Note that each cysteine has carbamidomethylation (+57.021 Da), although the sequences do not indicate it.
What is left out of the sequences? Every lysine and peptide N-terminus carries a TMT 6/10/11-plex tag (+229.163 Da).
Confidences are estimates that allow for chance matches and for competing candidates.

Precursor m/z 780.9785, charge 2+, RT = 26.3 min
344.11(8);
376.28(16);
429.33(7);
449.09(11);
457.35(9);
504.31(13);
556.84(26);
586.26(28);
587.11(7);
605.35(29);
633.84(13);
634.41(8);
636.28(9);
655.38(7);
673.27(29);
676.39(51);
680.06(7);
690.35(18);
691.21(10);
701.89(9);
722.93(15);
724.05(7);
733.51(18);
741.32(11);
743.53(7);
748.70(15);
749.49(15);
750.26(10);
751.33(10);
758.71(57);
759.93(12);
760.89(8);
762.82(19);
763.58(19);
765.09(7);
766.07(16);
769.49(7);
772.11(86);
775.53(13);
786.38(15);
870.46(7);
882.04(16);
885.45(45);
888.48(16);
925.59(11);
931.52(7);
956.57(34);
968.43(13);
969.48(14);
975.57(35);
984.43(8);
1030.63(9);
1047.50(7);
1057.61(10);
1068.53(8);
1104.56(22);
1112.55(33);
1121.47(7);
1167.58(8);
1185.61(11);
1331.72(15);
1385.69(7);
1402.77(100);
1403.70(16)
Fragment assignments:
772.11 p-H2O++
676.39 y4+
885.45 b7+
975.57 y7+
956.57 b8+
605.35 y3+
673.27 b5+
586.26 b4+
1104.56 y8+
888.48 y6+
376.28 y1+
786.38 b6+
504.31 y2+
775.53 y5+
1185.61 b10+
1057.61 b9+
457.35 b3+
1167.58 b10-H2O+
344.11 b2+
655.38 b5-H2O+
429.33 a3+
870.46 y6-H2O+
587.11 b4+ isotope
Candidates, best first:
1) GGIESIVATQK [confident, 99%]
Modified residues: only the fixed ones
Error: +8.7 ppm
Share of listed intensity explained: 44%
Bonds covered: 9 of 10
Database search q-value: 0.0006
Observed mass: 1559.942 Da

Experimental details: Source species: Escherichia coli. Conditions of this sample: strain: DH5-alpha; material: cell lysate digest; medium: LB broth. Digestion protease: trypsin. Spectra from Orbitrap Fusion, fragmentation method CID. Fragments were measured at unit resolution, so match them within 0.5 m/z.